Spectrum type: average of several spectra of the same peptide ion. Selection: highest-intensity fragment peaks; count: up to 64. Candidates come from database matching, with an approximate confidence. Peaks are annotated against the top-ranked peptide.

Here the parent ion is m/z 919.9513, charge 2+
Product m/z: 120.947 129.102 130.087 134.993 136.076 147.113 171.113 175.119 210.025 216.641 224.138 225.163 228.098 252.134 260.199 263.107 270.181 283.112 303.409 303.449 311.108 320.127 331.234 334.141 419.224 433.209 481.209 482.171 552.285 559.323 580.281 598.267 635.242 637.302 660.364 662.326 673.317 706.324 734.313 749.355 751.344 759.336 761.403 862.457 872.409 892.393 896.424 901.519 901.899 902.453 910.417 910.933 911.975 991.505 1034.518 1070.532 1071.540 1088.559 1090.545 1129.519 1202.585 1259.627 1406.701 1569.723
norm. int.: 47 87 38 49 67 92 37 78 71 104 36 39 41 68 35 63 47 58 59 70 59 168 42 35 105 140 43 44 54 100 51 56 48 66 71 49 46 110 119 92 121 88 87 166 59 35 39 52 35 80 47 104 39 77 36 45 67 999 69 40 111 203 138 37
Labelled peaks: 129.10 y1-H2O, 130.09 y1-NH3, 147.11 y1, 171.11 b2, 260.20 y2, 263.11 int. VM[Dioxidation], 270.18 b3, 283.11 int. M[Dioxidation]F-CO, 311.11 int. M[Dioxidation]F, 320.13 int. GVM[Dioxidation], 331.23 y3, 433.21 b4, 482.17 int. M[Dioxidation]FGN, 552.29 a5, 559.32 y6, 580.28 b5, 637.30 b6, 660.36 y7, 734.31 b7-NH3, 751.34 b7, 761.40 y8, 862.46 y9, 910.93 precursor-H2O^2, 991.51 y10, 1070.53 y11-H2O, 1071.54 y11-NH3, 1088.56 y11, 1202.59 y12, 1259.63 y13, 1406.70 y14, 1569.72 y15
Top candidate: IGVM[Dioxidation]FGNPETTTGGNALK 0.99
Modified residues: dioxidation on M4
Elemental formula: C78H127N21O28S
Monoisotopic mass: 1837.8880 Da
Backbone bonds with an ion: 14 of 17
Stretches of unproven order: I1-G2, G13-N15

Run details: The sample derives from Escherichia coli. For these spectra the fragmentation method was HCD.